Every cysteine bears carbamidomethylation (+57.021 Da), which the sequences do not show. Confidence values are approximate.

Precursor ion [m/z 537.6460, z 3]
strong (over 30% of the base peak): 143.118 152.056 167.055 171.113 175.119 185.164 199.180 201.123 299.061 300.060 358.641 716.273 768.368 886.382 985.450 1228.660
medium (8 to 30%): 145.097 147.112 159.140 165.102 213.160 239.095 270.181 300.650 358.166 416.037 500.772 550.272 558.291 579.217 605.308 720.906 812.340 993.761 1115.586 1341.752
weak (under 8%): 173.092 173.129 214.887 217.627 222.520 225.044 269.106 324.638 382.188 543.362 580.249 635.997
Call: GIVILDQDGNRVLAK (prob. 0.90)
Formula: C70H123N21O22
Calculated mass: 1609.9152 Da
Cleavages seen: 6 of 14
From protein: Probable coatomer subunit zeta (copz-1, O17901)
Protein positions: 16-30
Taxon: Caenorhabditis elegans
Precursor neutral mass: 1609.916 Da
Residues whose order the peaks leave open: G1-I2, Q7-A14
Assigned peaks:
a2: 143.12
y11: 1228.66
b2: 171.11
y2-NH3: 201.12
y1: 147.11
y12: 1341.75
b3: 270.18
y10(2+): 558.29
y9(2+): 500.77
y13(2+): 720.91
y10: 1115.59

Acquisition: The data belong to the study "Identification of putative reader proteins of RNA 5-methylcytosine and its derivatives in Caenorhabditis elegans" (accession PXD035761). The specimen is from Caenorhabditis elegans. Recorded for this sample: material: whole worm lysate, RNA bait pulldown; time: gravid adult; medium: NGM plates with E. coli HB101. Protein digestion was performed with trypsin. Instrument: Q Exactive. Where isotope peaks gave a fragment's charge, it was converted to its singly charged m/z.